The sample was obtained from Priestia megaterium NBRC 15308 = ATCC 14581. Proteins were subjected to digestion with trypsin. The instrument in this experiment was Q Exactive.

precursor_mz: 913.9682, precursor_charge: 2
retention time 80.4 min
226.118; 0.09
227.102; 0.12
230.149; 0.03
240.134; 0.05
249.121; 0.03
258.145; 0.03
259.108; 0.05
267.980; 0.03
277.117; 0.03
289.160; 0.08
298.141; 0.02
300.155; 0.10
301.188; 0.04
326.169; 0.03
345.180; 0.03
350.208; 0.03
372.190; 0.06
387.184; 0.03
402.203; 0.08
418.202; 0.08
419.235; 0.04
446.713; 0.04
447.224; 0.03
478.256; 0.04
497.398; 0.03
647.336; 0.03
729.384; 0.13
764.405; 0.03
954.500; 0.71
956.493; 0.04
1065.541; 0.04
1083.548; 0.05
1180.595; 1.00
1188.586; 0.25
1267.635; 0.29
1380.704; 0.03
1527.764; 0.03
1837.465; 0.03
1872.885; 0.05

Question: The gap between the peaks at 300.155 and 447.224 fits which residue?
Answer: Delta = 147.069; match: phenylalanine (F) (residue mass 147.068).

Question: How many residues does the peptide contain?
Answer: Peptide length = 17 residues.

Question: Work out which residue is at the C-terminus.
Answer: The residue is arginine (R).

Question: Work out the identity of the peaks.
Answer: 1180.60 -> y11+, 954.50 -> y9+, 1267.64 -> y12+, 729.38 -> y7+, 227.10 -> int PE, 300.16 -> b3+, 226.12 -> int PQ, 289.16 -> y3+, 418.20 -> y4+, 1083.55 -> y10+, 259.11 -> int EF-H2O, 1065.54 -> y10-H2O+, 1527.76 -> y14+, 1380.70 -> y13+, 277.12 -> int EF, 647.34 -> b6+, 764.41 -> y14++, 447.22 -> b4+, 249.12 -> int EF-CO

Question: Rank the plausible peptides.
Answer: {"GIEFLSPEPQPTLEGGR": 0.99}

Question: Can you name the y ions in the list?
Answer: y3, y4, y7, y9, y10, y11, y12, y13 and y14.

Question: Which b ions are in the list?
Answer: b3, b4 and b6.

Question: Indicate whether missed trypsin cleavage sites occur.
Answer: Missed cleavages: none.